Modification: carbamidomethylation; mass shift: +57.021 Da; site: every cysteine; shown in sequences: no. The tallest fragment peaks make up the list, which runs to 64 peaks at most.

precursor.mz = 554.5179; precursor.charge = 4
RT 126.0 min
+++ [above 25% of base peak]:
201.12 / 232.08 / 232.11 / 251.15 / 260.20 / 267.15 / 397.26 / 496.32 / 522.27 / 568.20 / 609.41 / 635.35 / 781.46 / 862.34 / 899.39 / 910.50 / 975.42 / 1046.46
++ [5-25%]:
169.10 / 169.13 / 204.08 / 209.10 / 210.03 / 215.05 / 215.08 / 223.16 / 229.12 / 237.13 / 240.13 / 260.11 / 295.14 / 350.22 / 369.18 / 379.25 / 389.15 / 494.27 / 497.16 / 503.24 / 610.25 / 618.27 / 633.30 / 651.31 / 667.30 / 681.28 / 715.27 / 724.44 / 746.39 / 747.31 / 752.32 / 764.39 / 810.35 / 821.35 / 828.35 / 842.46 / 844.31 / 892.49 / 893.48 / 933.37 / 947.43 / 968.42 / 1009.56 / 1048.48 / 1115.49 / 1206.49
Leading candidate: FFAHDEDLACVEGDLVHIK
Certainty: confident
Modifications: only the fixed ones
Formula: C99H147N25O31S
Measured neutral mass: 2214.042 Da
Order not shown by the fragments: A3-H4, I18-K19
Fragment annotation:
DL-CO internal: 201.12
AC-CO internal: 204.08
AH internal: 209.10
HI-CO internal: 223.16
DL internal: 229.12
AC internal: 232.08
CV-CO internal: 232.11
VH internal: 237.13
HI internal: 251.15
CV internal: 260.11
y2: 260.20
a2: 267.15
b2: 295.14
LVH internal: 350.22
y3-H2O: 379.25
CVE internal: 389.15
y3: 397.26
y4: 496.32
HDED internal: 497.16
b4: 503.24
y5: 609.41
b5: 618.27
y6: 724.44
b6: 747.31
y7: 781.46
b7: 862.34
y8-H2O: 892.49
y8-NH3: 893.48
y8: 910.50
b8: 975.42
y9: 1009.56
b9: 1046.46
b10: 1206.49

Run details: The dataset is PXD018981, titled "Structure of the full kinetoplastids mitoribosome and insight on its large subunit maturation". Species in the dataset: Leishmania tarentolae and Trypanosoma cruzi cruzi. Digestion enzyme: trypsin. Note that the instrument was Q Exactive.